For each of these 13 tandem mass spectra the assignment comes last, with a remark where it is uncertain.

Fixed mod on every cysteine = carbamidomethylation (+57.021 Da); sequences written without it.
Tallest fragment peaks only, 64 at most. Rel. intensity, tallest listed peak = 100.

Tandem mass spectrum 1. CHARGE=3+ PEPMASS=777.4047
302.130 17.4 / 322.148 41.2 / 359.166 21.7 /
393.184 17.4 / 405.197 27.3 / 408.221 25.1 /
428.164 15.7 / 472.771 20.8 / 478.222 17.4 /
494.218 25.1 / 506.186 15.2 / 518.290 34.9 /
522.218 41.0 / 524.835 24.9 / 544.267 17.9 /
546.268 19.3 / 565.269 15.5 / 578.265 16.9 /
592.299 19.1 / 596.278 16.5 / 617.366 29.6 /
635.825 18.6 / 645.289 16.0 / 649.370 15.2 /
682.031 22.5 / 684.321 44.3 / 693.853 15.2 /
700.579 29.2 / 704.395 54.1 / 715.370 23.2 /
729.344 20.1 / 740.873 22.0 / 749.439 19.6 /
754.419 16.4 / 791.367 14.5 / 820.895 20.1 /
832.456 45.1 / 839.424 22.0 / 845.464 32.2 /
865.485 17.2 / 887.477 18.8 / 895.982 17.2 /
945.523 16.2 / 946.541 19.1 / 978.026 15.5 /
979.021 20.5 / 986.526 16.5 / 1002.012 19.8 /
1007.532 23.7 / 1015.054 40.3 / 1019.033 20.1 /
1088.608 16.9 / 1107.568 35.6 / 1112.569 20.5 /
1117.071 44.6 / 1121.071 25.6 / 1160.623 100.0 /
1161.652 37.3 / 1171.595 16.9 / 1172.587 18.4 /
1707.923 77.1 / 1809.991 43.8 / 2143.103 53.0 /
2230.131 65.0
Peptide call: VSDGYTPSHILQSIQSVLTER (confident, 99%)
Mass error: +0.4 ppm
Protein match: IQ and AAA domain-containing protein 1-like (Iqca1l, A6H690)
Protein's organism: Mus musculus
Stretches of unproven order: V1-S2, P7-L11, Q12-S13, L18-R21
Fragment matches: 302.130 (b3) | 322.148 (int. PSH) | 408.221 (y7-NH3++) | 518.290 (y4) | 522.218 (b5) | 617.366 (y5) | 684.321 (b13-H2O++) | 704.395 (y6) | 715.370 (y19+++) | 740.873 (b14-H2O++) | 832.456 (y7) | 845.464 (y15-H2O++) | 895.982 (y16-H2O++) | 945.523 (y8) | 978.026 (y17-NH3++) | 986.526 (y17++) | 1015.054 (y18++) | 1107.568 (y20-NH3++) | 1160.623 (y10) | 1707.923 (y15)

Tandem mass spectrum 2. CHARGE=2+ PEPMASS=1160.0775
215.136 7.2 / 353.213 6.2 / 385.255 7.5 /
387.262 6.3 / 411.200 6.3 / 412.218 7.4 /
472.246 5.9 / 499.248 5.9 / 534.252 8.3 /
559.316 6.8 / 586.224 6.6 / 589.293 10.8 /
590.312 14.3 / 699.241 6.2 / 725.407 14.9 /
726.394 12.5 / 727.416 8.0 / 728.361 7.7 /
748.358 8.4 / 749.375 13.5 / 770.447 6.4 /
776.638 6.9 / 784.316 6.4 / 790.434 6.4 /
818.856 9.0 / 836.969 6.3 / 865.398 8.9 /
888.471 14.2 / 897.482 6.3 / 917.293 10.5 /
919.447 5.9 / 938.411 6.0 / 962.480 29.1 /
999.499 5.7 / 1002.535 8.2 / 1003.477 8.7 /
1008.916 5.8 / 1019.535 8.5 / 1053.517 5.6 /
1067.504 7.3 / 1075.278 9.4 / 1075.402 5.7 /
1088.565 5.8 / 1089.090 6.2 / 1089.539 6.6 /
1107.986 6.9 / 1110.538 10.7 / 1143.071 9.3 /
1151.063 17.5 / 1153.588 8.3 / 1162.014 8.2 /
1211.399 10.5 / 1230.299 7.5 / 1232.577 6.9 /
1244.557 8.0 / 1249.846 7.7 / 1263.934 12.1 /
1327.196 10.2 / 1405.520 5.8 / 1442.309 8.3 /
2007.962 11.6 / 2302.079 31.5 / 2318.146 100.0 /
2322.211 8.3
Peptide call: ITVGVYDPCNLAQYPGWPLR (probable, 90%)
Mass error: -4.9 ppm
Protein match: Ubiquitin-like modifier-activating enzyme ATG7 (Atg7, Q9D906)
Protein's organism: Mus musculus
Stretches of unproven order: I1-T2, G4-L11, A12-Q13, P15-W17, P18-R20
Fragment matches: 215.136 (b2) | 353.213 (b4-H2O) | 385.255 (y3) | 725.407 (y6) | 888.471 (y7) | 999.499 (y8-NH3) | 1003.477 (y17++) | 1151.063 (precursor-H2O++) | 1232.577 (b11)

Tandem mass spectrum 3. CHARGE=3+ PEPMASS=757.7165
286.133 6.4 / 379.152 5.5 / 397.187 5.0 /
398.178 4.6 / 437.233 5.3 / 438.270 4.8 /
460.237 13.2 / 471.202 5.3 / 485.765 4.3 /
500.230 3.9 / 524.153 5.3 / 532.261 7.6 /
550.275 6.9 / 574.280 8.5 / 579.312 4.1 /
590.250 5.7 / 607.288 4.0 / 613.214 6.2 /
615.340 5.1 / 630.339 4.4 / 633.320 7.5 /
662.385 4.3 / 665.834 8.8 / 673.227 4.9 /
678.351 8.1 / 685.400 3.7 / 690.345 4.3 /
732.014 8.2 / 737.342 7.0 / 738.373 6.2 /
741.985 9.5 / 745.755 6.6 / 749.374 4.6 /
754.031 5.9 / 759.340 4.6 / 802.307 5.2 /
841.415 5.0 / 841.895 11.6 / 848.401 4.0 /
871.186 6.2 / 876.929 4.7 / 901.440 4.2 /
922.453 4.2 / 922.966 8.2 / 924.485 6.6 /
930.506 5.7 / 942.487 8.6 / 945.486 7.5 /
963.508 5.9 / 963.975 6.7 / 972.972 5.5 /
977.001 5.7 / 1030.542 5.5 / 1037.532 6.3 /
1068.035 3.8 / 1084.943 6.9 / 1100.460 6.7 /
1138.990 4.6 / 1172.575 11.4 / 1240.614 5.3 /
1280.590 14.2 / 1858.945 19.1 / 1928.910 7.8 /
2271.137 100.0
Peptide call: HFQPPEIHLETPASLNPDTK (probable, 90%)
Mass error: -2.4 ppm
Protein match: Protein FAM221B (Fam221b, Q8C627)
Protein's organism: Mus musculus
Stretches of unproven order: H1-Q3, E6-L9, E10-T11, P12-A13, S14-L15, P17-K20
Fragment matches: 460.237 (y4) | 574.280 (y5) | 607.288 (b5) | 749.374 (b13++) | 924.485 (y9-H2O) | 942.487 (y9) | 1172.575 (y11) | 1858.945 (y17) | 2271.137 (precursor)

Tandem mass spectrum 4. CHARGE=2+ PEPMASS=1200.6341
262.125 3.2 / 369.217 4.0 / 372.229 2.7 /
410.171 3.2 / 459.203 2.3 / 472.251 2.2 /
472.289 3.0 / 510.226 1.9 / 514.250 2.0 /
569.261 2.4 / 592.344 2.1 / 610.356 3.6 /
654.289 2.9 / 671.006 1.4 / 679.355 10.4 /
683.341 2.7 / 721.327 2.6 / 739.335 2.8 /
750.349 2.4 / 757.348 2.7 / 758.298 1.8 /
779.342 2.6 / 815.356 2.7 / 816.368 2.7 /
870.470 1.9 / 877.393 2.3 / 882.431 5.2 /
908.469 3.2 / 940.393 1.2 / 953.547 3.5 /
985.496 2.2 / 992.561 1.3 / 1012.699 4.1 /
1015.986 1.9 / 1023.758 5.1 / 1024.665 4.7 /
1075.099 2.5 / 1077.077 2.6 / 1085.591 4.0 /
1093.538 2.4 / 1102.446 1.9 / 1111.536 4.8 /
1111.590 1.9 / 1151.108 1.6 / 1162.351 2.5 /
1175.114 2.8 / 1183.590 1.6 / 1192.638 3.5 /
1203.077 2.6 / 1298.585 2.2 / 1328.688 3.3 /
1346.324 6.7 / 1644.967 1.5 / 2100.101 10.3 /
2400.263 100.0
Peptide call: TQAGPNTSGPSLPTVLTVFYPPR (probable, 90%)
Mass error: +2.1 ppm
Protein match: Sialoadhesin (Siglec1, Q62230)
Protein's organism: Mus musculus
Stretches of unproven order: T1-A3, G4-N6, T7-S8, G9-L12, P13-V15, L16-V18, F19-Y20, P21-R23
Fragment matches: 369.217 (y3) | 569.261 (b6) | 679.355 (y5) | 739.335 (b8-H2O) | 757.348 (b8) | 992.561 (y8) | 1077.077 (y21-H2O++) | 1093.538 (b12-H2O) | 1111.536 (b12) | 2100.101 (y20) | 2400.263 (precursor)

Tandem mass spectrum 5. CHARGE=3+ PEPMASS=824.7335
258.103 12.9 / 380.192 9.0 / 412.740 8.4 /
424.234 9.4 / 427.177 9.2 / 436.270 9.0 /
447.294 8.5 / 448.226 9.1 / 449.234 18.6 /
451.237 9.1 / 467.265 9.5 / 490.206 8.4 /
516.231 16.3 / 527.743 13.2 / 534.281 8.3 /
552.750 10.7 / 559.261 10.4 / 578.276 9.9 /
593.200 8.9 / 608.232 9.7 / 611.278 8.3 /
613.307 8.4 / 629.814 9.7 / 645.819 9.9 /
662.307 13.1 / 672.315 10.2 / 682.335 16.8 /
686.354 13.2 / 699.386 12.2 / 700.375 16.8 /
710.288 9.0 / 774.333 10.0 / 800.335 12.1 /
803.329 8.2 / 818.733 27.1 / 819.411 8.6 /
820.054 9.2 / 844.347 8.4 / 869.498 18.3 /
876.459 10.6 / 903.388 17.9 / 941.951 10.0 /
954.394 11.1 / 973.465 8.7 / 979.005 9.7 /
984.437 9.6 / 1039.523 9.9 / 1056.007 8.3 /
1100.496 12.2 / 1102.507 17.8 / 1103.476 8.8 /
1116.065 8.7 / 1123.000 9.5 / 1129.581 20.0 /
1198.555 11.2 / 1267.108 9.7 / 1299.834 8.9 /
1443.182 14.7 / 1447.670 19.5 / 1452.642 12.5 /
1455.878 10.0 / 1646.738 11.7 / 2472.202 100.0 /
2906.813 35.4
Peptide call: KVCEEQEQALQEMGLHLSQSK (probable, 90%)
Mass error: +0.1 ppm
Protein match: RUN and FYVE domain-containing protein 1 (Rufy1, Q8BIJ7)
Protein's organism: Mus musculus
Stretches of unproven order: K1-V2, C3-Q6, A9-Q11, E12-M13, G14-L15, H16-L17, Q19-K21
Fragment matches: 449.234 (y4) | 516.231 (b8++) | 672.315 (b11++) | 699.386 (y6) | 774.333 (b6) | 818.733 (precursor-H2O+++) | 869.498 (y8) | 903.388 (b7) | 1056.007 (b18++) | 1123.000 (y19++) | 1129.581 (y10) | 1198.555 (b10-NH3) | 2472.202 (precursor)

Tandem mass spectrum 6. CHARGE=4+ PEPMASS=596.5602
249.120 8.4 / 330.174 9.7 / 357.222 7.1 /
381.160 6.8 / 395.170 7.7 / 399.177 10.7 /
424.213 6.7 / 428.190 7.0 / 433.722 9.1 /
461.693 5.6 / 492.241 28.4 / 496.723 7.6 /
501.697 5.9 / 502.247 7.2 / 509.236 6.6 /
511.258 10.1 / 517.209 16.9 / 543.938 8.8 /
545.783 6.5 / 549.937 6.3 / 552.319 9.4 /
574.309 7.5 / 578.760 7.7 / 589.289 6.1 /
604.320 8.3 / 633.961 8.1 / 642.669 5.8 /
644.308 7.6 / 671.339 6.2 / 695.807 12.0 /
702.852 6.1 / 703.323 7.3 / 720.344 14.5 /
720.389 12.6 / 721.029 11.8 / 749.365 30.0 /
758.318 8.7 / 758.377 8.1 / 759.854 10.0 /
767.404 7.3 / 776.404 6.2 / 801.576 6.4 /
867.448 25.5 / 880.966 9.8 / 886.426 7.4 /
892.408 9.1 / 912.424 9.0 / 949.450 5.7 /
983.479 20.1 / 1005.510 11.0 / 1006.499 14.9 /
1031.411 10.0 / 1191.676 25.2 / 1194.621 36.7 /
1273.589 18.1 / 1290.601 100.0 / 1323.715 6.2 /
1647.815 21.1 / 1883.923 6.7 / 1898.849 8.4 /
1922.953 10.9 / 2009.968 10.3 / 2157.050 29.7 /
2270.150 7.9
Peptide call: IIFSYIKLDPGSRCETENIK (probable, 90%)
Mass error: -5.7 ppm
Protein match: CUB and zona pellucida-like domain-containing protein 1 (Cuzd1, P70412)
Protein's organism: Mus musculus
Stretches of unproven order: F3-S4, Y5-K7, P10-E15, T16-E17, N18-K20
Fragment matches: 604.320 (y5) | 703.323 (y12++) | 759.854 (y13++) | 1005.510 (b17++) | 1273.589 (y11-NH3) | 1290.601 (y11) | 1922.953 (y16) | 2009.968 (b17) | 2157.050 (y18) | 2270.150 (y19)

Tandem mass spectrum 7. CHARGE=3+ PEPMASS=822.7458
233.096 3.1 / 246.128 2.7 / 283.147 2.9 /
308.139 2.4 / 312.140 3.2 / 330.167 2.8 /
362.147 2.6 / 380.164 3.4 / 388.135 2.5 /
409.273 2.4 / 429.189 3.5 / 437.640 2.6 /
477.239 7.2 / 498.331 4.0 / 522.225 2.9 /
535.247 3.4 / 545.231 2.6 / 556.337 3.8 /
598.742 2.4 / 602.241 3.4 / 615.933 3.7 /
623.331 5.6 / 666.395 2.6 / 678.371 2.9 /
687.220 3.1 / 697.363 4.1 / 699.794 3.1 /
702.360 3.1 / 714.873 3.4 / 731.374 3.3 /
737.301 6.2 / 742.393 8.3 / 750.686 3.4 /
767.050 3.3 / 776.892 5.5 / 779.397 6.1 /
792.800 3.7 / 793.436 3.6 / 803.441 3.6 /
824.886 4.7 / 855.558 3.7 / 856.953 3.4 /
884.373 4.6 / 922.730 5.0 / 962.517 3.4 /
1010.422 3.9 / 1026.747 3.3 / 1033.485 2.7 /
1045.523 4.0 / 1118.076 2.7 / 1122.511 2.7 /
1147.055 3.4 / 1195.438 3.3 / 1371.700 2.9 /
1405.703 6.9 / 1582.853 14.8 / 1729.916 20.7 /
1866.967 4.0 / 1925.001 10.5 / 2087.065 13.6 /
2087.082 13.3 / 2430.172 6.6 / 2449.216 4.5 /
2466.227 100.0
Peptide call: MTFYGHFVAGEDQESIRPLIR (confident, 99%)
Mass error: -0.2 ppm
Protein match: Proline dehydrogenase 1, mitochondrial (Prodh, Q9WU79)
Protein's organism: Mus musculus
Stretches of unproven order: M1-T2, A9-G10, E11-D12, Q13-R17, L19-R21
Fragment matches: 233.096 (b2) | 330.167 (int. ESI) | 362.147 (b3-H2O) | 380.164 (b3) | 498.331 (y4) | 556.337 (y9++) | 678.371 (y11++) | 737.301 (b6) | 742.393 (y13++) | 856.953 (y15-NH3++) | 884.373 (b7) | 962.517 (y17++) | 1033.485 (b18++) | 1582.853 (y14) | 1729.916 (y15) | 1866.967 (y16) | 2087.065 (y18) | 2466.227 (precursor)

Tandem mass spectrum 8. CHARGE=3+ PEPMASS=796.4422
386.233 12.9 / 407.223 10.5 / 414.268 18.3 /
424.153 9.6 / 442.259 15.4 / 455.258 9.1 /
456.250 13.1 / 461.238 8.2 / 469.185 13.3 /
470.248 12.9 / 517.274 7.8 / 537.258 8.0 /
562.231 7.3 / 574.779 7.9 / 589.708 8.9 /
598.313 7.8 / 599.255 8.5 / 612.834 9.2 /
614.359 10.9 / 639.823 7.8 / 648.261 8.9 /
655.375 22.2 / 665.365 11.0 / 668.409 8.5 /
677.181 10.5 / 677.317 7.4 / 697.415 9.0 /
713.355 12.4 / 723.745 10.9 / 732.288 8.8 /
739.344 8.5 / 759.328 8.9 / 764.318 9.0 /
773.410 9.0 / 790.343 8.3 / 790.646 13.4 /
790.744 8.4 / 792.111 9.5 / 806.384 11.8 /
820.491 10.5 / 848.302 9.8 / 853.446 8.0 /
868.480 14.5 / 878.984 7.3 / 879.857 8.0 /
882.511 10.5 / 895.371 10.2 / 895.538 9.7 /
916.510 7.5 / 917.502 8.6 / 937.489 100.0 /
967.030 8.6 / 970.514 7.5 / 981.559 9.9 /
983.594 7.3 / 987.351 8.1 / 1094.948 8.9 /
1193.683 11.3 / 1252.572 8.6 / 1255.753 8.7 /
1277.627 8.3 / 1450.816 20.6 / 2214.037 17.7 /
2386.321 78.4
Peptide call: KEALNVINVIDQLPKPCPNPK (probable, 90%)
Mass error: +0.2 ppm
Protein match: Fibronectin type III domain-containing protein 8 (Fndc8, Q9D2H8)
Protein's organism: Mus musculus
Stretches of unproven order: K1-L4, I7-N8, I10-L13, P14-C17, P18-K21
Fragment matches: 414.268 (a4) | 442.259 (b4) | 455.258 (y4) | 469.185 (int. PCPN) | 517.274 (y9-NH3++) | 655.375 (b6) | 882.511 (b8) | 916.510 (y16++) | 937.489 (y8) | 967.030 (b17++) | 981.559 (b9) | 1450.816 (b13)

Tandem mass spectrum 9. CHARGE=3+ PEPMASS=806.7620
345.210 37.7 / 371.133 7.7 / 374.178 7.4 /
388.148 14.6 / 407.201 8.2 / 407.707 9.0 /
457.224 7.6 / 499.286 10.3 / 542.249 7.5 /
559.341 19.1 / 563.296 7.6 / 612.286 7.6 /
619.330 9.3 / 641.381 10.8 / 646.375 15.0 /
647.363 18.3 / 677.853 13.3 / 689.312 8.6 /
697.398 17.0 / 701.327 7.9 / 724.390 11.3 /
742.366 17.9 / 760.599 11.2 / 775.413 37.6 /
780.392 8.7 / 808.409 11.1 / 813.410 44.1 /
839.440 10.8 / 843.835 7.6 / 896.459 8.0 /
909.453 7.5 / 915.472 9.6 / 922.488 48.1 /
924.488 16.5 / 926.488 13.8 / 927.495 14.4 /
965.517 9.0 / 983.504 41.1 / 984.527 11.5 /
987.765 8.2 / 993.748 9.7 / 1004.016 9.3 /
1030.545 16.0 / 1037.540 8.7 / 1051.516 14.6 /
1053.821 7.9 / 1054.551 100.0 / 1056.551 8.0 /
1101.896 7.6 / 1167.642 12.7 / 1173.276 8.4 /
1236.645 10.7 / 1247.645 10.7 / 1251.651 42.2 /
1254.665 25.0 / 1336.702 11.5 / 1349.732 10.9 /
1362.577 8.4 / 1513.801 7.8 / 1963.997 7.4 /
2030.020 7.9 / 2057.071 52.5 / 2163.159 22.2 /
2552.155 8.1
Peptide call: KEQLENALGAISLEFESTLPTK (confident, 99%)
Mass error: -2.0 ppm
Protein match: Dynein axonemal intermediate chain 2 (Dnai2, A2AC93)
Protein's organism: Mus musculus
Stretches of unproven order: K1-L4, E5-N6, T18-L19, P20-K22
Fragment matches: 345.210 (y3) | 407.201 (b7++) | 499.286 (b4) | 559.341 (y5) | 619.330 (b12-NH3++) | 646.375 (y6) | 742.366 (b6) | 775.413 (y7) | 813.410 (b7) | 909.453 (b8-NH3) | 922.488 (y8) | 926.488 (b8) | 927.495 (b8 13C) | 965.517 (b9-H2O) | 983.504 (b9) | 1037.540 (b19++) | 1051.516 (y9) | 1054.551 (b10) | 1167.642 (b11) | 1236.645 (b12-H2O) | 1251.651 (y11) | 1254.665 (b12) | 1349.732 (b13-H2O) | 2057.071 (b19-NH3)

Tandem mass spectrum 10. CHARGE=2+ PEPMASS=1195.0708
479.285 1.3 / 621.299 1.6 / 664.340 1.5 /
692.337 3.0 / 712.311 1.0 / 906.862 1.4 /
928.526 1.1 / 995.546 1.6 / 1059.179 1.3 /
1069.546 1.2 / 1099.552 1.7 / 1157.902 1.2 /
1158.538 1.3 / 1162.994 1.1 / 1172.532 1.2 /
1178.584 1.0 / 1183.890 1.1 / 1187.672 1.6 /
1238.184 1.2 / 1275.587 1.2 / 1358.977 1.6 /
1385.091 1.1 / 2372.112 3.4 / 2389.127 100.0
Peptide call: GPTHLDAPFLQSLWDMFEER (possible, 60%)
Fragment matches: 621.299 (b6) | 664.340 (a7) | 692.337 (b7) | 2389.127 (precursor)

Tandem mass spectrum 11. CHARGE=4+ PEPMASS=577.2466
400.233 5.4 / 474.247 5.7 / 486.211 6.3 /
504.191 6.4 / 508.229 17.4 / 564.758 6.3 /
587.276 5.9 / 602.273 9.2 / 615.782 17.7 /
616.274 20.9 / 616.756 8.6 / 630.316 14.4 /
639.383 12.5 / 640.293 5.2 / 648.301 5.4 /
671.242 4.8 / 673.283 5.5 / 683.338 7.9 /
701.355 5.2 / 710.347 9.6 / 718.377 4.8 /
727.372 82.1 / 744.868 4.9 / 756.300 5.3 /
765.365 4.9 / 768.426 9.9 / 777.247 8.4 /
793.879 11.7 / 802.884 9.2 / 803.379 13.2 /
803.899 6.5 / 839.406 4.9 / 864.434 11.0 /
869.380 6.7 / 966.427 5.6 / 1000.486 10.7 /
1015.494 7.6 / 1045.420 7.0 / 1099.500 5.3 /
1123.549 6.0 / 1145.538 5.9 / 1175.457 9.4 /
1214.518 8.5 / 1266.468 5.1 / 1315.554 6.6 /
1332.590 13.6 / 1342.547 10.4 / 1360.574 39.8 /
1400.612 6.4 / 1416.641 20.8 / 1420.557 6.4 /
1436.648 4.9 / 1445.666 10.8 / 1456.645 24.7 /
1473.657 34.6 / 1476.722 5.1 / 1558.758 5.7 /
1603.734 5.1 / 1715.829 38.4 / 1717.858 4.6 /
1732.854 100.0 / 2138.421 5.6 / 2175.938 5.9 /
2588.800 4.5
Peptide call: MM[Oxidation]SHCNLWDNHHPETPQR (possible, 50%); else M[Oxidation]MSHCNLWDNHHPETPQR (possible, 40%)
Protein match: Protein deacetylase HDAC6 (Hdac6, Q9Z2V5)
Protein's organism: Mus musculus
Fragment matches (top candidate): 400.233 (y3) | 504.191 (int. DNHH) | 615.782 (y10++) | 630.316 (y5) | 710.347 (y6-NH3) | 727.372 (y6) | 765.365 (y12++) | 777.247 (b6) | 864.434 (y7) | 1416.641 (y11)

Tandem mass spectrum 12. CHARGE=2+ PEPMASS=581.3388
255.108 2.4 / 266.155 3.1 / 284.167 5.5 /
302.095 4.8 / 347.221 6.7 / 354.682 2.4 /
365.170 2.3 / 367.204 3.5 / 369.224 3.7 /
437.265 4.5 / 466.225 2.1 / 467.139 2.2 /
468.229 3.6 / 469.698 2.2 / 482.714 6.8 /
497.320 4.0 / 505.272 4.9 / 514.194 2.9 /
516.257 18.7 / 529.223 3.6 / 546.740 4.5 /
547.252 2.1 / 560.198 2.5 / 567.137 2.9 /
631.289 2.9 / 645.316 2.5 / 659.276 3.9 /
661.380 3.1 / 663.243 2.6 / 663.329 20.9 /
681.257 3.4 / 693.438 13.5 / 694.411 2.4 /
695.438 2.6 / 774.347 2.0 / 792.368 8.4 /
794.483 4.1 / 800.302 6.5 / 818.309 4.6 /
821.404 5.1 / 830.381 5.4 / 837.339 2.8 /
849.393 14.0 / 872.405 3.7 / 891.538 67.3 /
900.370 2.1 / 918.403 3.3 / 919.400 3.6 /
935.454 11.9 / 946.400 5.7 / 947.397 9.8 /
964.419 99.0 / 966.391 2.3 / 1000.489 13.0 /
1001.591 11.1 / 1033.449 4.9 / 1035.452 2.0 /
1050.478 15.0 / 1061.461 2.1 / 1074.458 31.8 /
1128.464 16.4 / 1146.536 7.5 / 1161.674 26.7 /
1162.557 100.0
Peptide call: AAQPTPVKPPR (confident, 99%)
Mass error: -3.0 ppm
Protein match: Caveolae-associated protein 3 (Cavin3, Q91VJ2)
Protein's organism: Mus musculus
Stretches of unproven order: A1-Q3, P6-V7, P9-R11
Fragment matches: 347.221 (y6++) | 369.224 (y3) | 437.265 (y8-H2O++) | 497.320 (y4) | 693.438 (y6) | 794.483 (y7) | 891.538 (y8) | 1001.591 (y9-H2O) | 1161.674 (precursor)

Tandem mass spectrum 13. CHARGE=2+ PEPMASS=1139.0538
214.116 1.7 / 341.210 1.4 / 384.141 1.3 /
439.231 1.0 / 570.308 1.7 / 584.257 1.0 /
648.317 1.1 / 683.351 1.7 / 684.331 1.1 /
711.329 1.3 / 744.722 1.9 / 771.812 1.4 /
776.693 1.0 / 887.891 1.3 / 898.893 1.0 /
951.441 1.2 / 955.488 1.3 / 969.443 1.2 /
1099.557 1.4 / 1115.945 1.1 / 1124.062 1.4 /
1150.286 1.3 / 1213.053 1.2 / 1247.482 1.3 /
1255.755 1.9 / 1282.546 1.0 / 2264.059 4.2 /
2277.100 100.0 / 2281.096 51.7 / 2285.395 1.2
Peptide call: TEGGTTVTVKDDQVYPMNPPK (possible, 60%)
Fragment matches: 683.351 (y6) | 2277.100 (precursor)

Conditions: Sample species: Mus musculus. Digest: trypsin. MS/MS acquired on timsTOF Pro. Fragment peaks have been charge-reduced to 1+ wherever their charge could be determined.